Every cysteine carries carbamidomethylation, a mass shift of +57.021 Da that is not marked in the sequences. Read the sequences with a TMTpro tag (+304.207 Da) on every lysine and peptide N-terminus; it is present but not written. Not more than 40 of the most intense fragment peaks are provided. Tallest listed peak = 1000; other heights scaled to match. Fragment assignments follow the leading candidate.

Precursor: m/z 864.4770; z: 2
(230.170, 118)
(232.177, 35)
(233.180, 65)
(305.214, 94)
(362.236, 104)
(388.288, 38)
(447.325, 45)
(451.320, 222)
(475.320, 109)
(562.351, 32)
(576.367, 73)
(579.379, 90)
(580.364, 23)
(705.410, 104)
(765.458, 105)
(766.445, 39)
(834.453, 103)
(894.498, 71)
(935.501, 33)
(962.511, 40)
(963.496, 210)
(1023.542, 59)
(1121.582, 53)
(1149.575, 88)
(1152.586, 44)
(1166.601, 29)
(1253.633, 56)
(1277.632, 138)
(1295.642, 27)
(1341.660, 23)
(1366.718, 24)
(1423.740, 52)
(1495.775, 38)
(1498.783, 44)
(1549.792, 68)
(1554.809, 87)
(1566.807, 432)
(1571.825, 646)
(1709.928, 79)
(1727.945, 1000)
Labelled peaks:
| m/z | ion |
|---|---|
| 451.320 | y1 |
| 579.379 | y2 |
| 765.458 | y3 |
| 894.498 | y4 |
| 1023.542 | y5 |
| 1152.586 | y6 |
| 1253.633 | y7 |
| 1366.718 | y8 |
| 362.236 | b1 |
| 475.320 | b2 |
| 576.367 | b3 |
| 705.410 | b4 |
| 834.453 | b5 |
| 963.496 | b6 |
| 1149.575 | b7 |
| 1277.632 | b8 |
| 562.351 | y2-17 |
| 447.325 | a2 |
| 935.501 | a6 |
| 1121.582 | a7 |
| 1727.945 | precursor |
| 305.214 | cleaved tag |
Peptide call: GLTEQ[Deamidated]EWQK
Chance of being right: 99%
Next best: nothing close
Theoretical neutral mass: 1726.9387 Da
Explained intensity: 60%
Organism: Python bivittatus
Observed mass: 1726.939 Da
Stretches of unproven order: none

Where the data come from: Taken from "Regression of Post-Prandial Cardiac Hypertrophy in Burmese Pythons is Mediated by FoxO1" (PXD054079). The sample was taken from Python bivittatus. Experimental condition: material: heart ventricle tissue; mixed: pooled feeding timepoints (TMT multiplex). The protease here was trypsin. The instrument used was Q Exactive HF-X. Multiply charged fragments may be listed at their singly charged m/z, since the data were charge-deconvoluted.